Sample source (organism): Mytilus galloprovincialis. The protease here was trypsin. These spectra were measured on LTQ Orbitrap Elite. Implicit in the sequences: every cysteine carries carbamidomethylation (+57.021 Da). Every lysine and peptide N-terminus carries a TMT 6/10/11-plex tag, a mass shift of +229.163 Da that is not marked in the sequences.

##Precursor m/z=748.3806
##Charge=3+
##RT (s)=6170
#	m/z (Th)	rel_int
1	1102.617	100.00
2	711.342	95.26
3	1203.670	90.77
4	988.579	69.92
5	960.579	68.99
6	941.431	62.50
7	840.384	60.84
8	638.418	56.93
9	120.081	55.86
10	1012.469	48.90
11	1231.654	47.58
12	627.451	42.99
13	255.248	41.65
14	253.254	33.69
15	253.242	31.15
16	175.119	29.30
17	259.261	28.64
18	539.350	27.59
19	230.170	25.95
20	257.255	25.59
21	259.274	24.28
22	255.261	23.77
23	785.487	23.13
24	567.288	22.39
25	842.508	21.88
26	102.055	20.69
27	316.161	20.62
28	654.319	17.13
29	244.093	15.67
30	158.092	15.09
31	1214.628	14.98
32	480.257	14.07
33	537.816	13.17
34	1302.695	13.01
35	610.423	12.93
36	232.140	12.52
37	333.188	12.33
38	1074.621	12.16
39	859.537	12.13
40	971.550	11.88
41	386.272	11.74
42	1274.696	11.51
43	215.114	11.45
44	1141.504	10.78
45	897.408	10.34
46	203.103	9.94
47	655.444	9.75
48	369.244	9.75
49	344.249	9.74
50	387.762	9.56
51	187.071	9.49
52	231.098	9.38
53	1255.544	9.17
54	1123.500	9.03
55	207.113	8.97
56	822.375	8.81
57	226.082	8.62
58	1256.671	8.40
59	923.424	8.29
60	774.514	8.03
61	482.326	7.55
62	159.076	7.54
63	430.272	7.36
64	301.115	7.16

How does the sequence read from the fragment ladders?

The precursor at m/z 748.3806 with charge 3+ has a neutral mass of 2242.120 Da.

y ladder from the C-terminus, baseline water + proton = 19.018:
y1 175.119: +156.101 = R
y2 232.140: +57.021 = G
y3 333.188: +101.048 = T
y4 480.257: +147.069 = F
y5 567.288: +87.031 = S
y6 654.319: +87.031 = S
y7 711.342: +57.023 = G
y8 840.384: +129.042 = E
y9 941.431: +101.047 = T
y10 1012.469: +71.038 = A
y11 1141.504: +129.035 = E
y12 1255.544: +114.040 = N
Step from the last y ion to MH+: 987.58 = an unassigned stretch

With a proton (1.007) as the starting point, the b ladder from the N-terminus reads:
b1 386.272: +385.265 = R with the terminal +229.16
b? 655.444: +269.172 = a gap (could be L/I + R, in either order)
b? 859.537: +204.093 = a gap (could be F + G, in either order)
b? 988.579: +129.042 = E
b? 1102.617: +114.038 = N
b? 1231.654: +129.037 = E
b? 1302.695: +71.041 = A

Partial sequence: R[269.172 Da][204.093 Da]ENEATEGSSFTGR.

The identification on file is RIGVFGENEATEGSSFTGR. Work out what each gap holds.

269.172 Da is IGV, whose residues add up to 269.174.
204.093 Da is FG, whose residues add up to 204.090.
Calculated mass 2242.118 Da; observed 2242.120 Da.

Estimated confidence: 0.99
Peak labels: {"immonium E": 102.055, "immonium F": 120.081, "y1-NH3": 158.092, "internal TG": 159.076, "y1": 175.119, "internal GE": 187.071, "internal TE-CO": 203.103, "y2-NH3": 215.114, "internal EN-H2O": 226.082, "intact tag": 230.170, "internal TE": 231.098, "y2": 232.140, "internal EN": 244.093, "internal GEN": 301.115, "y3-NH3": 316.161, "y3": 333.188, "b1": 386.272, "b6²⁺": 430.272, "y4": 480.257, "b2-NH3": 482.326, "b3-NH3": 539.350, "y5": 567.288, "a4": 627.451, "b4-NH3": 638.418, "y6": 654.319, "b4": 655.444, "y7": 711.342, "b5-NH3": 785.487, "y8-H2O": 822.375, "y8": 840.384, "b6-NH3": 842.508, "b6": 859.537, "y9-H2O": 923.424, "y9": 941.431, "a7": 960.579, "b7-NH3": 971.550, "b7": 988.579, "y10": 1012.469, "a8": 1074.621, "b8": 1102.617, "y11-H2O": 1123.500, "y11": 1141.504, "a9": 1203.670, "b9-NH3": 1214.628, "b9": 1231.654, "y12": 1255.544, "a10": 1274.696, "b10": 1302.695}